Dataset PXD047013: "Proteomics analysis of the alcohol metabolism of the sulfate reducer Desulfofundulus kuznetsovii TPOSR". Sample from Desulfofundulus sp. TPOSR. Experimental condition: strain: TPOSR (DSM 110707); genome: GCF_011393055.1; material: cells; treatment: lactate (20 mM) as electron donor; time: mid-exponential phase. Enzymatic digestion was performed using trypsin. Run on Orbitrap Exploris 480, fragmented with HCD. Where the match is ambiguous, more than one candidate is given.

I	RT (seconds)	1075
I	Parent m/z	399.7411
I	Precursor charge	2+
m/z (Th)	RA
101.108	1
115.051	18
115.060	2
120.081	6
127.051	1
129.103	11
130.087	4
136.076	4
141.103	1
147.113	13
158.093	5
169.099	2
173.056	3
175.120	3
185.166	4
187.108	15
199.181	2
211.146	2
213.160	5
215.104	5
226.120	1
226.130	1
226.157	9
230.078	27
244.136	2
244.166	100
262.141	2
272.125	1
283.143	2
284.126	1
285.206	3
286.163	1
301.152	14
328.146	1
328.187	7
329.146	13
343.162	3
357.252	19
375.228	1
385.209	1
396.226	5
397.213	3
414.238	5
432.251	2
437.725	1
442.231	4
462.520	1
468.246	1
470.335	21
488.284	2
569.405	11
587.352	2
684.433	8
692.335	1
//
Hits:
- GGDVIIPK	99%
PTMs: none; Chemical formula: C36H63N9O11; Precursor mass error: +3.7 ppm; Bond coverage: 6 of 7; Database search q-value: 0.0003; Precursor neutral mass: 797.468 Da; Order not fixed by the main ion series: none
Assignments:
147.113  y1 +K
244.166  y2 +P
357.252  y3 +I
470.335  y4 +I
569.405  y5 +V
285.206  y5 2+
684.433  y6 +D
115.051  b2 +GG
230.078  b3 +D
329.146  b4 +V
442.231  b5 +I
129.103  y1-H2O
130.087  y1-NH3
226.157  y2-H2O
301.152  a4
414.238  a5
173.056  internal-GD
185.166  internal-VI-CO
187.108  internal-DV-CO
211.146  internal-IP
213.160  internal-VI
215.104  internal-DV
272.125  internal-GDV
328.187  internal-DVI
385.209  internal-GDVI
101.108  imm K